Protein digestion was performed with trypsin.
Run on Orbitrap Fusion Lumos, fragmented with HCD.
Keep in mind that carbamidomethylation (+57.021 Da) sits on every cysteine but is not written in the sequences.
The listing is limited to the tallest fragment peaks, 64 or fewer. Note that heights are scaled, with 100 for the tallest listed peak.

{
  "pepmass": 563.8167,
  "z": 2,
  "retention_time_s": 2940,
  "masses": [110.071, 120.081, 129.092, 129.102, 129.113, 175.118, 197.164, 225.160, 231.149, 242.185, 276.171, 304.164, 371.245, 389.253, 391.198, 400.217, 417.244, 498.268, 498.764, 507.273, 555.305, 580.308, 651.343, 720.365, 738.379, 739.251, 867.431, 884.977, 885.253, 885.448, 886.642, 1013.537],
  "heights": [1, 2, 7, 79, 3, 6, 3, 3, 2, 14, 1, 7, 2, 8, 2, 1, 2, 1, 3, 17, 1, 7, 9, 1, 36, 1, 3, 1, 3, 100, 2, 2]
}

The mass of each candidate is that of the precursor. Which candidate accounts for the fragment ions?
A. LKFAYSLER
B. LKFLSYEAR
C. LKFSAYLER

Chosen: C (LKFSAYLER).

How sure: firm
Fragment ions: 175.118 is y_1 | 304.164 is y_2 | 417.244 is y_3 | 580.308 is y_4 | 651.343 is y_5 | 738.379 is y_6 | 885.448 is y_7 | 1013.537 is y_8 | 507.273 is y_8(2+) | 242.185 is b_2 | 389.253 is b_3 | 400.217 is y_3-17 | 720.365 is y_6-18 | 867.431 is y_7-18 | 498.268 is y_8-18(2+) | 498.764 is y_8-17(2+) | 225.160 is b_2-17 | 371.245 is b_3-18 | 555.305 is parent-17(2+) | 276.171 is int. KF | 120.081 is imm. F | 129.113 is imm. R